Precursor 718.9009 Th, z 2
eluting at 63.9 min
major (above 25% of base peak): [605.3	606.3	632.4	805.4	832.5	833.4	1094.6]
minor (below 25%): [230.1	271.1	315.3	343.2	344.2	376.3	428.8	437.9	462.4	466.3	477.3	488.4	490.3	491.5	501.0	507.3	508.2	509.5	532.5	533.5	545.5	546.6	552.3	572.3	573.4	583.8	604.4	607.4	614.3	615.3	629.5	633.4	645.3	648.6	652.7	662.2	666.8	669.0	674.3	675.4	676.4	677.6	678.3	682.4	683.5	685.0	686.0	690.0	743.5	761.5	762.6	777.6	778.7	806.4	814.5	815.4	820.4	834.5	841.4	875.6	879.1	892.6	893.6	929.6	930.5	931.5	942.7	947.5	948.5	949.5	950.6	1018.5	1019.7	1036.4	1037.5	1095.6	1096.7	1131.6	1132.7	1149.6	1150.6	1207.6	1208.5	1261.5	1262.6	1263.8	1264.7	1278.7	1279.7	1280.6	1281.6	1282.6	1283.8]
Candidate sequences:
1) [TMT6plex]-LFDAESGSLIR - firm
Matched intensity: 67%
Backbone bonds with an ion: 10 of 10
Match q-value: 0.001
Source protein: PFU domain-containing protein (PCAL00307_LOCUS19786, A0A7S4A5N3)
Protein positions: 326-336
Measured neutral mass: 1435.787 Da
Order not shown by the fragments: none
Fragment matches:
m/z 315.3: a1
m/z 343.2: b1
m/z 462.4: a2
m/z 488.4: y4
m/z 490.3: b2
m/z 605.3: b3
m/z 606.3: b3 M+1
m/z 614.3: y6-H2O
m/z 632.4: y6
m/z 633.4: y6 M+1
m/z 676.4: b4
m/z 743.5: y7-H2O
m/z 761.5: y7
m/z 762.6: y7 M+1
m/z 805.4: b5
m/z 806.4: b5 M+1
m/z 814.5: y8-H2O
m/z 832.5: y8
m/z 833.4: y8 M+1
m/z 892.6: b6
m/z 893.6: b6 M+1
m/z 931.5: b7-H2O
m/z 947.5: y9
m/z 948.5: y9 M+1
m/z 949.5: b7
m/z 950.6: b7 M+1
m/z 1018.5: b8-H2O
m/z 1036.4: b8
m/z 1037.5: b8 M+1
m/z 1094.6: y10
m/z 1095.6: y10 M+1
m/z 1131.6: b9-H2O
m/z 1132.7: b9-H2O M+1
m/z 1149.6: b9
m/z 1150.6: b9 M+1
m/z 1262.6: b10
m/z 1263.8: b10 M+1

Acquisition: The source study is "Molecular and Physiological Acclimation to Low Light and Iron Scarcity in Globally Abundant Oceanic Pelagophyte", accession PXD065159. Derived from Pelagomonas calceolata. Recorded for this sample: strain: CCMP1756; material: cells; medium: Aquil synthetic seawater; mixed conditions: iron replete, deplete and resupply at high and low light, day and night, plus pooled reference; fraction: 10. The proteins underwent trypsin digestion. The peptide ions were fragmented by CID; the mass spectrometer was LTQ Orbitrap Velos. Low-resolution MS/MS; allow 0.5 m/z on fragment masses.